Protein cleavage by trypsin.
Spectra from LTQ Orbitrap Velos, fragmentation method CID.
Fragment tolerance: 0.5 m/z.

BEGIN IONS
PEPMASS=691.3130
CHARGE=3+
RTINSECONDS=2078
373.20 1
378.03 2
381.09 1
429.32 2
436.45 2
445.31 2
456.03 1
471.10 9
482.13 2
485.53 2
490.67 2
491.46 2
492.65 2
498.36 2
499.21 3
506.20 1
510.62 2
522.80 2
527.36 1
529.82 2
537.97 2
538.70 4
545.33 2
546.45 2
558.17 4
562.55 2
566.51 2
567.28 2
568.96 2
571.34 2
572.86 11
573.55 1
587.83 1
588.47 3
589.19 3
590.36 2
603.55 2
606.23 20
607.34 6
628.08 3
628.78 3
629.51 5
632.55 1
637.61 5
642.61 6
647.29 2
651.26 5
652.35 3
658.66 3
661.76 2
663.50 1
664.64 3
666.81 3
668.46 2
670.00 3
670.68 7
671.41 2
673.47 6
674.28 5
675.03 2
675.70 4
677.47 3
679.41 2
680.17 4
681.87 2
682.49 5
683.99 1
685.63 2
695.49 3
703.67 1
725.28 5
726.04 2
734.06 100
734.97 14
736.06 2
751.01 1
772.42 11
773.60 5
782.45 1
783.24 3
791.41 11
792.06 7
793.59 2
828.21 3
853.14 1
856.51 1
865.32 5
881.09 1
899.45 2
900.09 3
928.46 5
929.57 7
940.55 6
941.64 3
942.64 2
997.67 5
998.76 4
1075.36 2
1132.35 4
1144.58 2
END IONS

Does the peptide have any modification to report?
Yes. Modification list: oxidation on M5 and oxidation on M10.

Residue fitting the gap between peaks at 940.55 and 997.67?
Difference 57.12, in line with glycine (G) (residue mass 57.02).

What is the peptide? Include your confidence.
#1 GSAQM(ox)DPPQM(ox)GPAPTEAVQK [0.99]

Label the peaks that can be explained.
445.31 y4
471.10 y9^2+
572.86 y11^2+
589.19 b6-17
606.23 b6
607.34 b6 M+1
734.06 y14^2+
772.42 y7
773.60 y7 M+1
791.41 y15^2+
928.46 b9
940.55 y9
941.64 y9 M+1
997.67 y10
998.76 y10 M+1
1075.36 b10